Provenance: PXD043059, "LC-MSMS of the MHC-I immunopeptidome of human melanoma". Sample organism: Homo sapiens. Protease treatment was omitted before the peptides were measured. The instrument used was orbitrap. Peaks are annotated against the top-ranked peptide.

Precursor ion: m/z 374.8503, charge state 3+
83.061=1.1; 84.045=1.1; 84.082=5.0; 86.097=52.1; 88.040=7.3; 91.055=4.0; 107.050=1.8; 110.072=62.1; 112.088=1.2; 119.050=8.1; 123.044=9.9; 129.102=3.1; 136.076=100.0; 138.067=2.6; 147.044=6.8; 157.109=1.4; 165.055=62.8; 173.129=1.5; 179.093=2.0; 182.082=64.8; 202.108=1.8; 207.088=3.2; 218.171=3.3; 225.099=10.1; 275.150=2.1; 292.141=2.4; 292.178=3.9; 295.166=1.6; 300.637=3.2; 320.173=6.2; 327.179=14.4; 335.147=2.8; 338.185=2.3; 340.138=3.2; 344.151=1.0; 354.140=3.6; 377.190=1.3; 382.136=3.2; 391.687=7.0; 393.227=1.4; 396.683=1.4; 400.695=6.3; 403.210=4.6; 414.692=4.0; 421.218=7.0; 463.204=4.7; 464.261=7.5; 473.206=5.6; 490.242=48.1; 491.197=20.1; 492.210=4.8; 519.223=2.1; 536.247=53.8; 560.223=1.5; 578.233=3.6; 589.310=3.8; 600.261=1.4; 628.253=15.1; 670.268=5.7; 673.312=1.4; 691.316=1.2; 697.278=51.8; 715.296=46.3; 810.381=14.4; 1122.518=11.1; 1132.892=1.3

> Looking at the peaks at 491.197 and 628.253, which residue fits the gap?
With a residue mass of 137.059, histidine (H) matches the gap of 137.056.

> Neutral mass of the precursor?
The m/z less the proton mass (1.00728), all multiplied by 3, is 1121.529 Da.

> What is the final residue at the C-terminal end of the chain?
Residue: tyrosine (Y).

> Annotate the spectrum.
182.082: y1+ +Y, 295.166: y2+ +L, 225.099: b2+ +HS, 354.140: b3+ +E, 491.197: b4+ +H, 628.253: b5+ +H, 715.296: b6+ +S, 414.692: b7++ +L, 207.088: b2-H2O+, 697.278: b6-H2O+, 463.204: a4+, 600.261: a5+, 320.173: int. HSL-H2O, 338.185: int. HSL, 84.045: Imm-E-H2O, 86.097: Imm-L/I, 110.072: Imm-H, 136.076: Imm-Y

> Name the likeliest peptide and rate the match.
HSEHHSLLY
Estimated confidence: 0.99